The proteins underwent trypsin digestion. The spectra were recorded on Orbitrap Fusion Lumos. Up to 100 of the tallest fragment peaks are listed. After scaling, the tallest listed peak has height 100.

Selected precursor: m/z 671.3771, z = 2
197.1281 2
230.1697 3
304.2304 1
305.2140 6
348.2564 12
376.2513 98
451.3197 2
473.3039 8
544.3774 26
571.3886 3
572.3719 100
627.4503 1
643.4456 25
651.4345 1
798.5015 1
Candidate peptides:
1. NNPAFFSIK[TMTpro] | 0.80
2. something else | 0.20
Neutral mass: 1340.740 Da
Fragment annotation:
305.2140  tag ion
451.3197  y1
651.4345  y3
798.5015  y4